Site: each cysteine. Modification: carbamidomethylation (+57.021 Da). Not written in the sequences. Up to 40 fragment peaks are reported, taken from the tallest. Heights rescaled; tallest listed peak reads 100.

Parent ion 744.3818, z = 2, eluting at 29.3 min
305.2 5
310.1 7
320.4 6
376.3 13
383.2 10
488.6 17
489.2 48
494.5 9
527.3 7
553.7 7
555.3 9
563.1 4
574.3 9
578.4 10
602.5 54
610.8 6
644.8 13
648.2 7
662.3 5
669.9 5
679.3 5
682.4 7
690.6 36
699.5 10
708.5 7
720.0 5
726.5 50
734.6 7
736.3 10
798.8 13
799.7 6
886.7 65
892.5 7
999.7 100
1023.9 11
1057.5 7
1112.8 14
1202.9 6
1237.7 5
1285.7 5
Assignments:
999.7 → y9
886.7 → y8
602.5 → b5
489.2 → b4
690.6 → y6
1112.8 → y10
376.3 → b3
699.5 → b6
494.5 → y4
305.2 → b2
Rank 1: [Acetyl]-M[Oxidation]DAILPVPVDGFR
Confidence: near certain, 99%
Alternative assignments: n/a
Formula: C67H106N16O20S; Monoisotopic mass: 1486.7490 Da; Mass error: +0.0 ppm; Explained intensity: 56%; Residues whose order the peaks leave open: M1-D2, P8-V9, D10-R13

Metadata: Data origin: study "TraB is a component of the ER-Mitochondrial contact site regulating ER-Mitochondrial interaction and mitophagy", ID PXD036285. The sample originates from Arabidopsis thaliana. The proteins underwent trypsin digestion. MS/MS acquired on LTQ Orbitrap Velos. Fragment masses are of low resolution, good to about 0.5 m/z.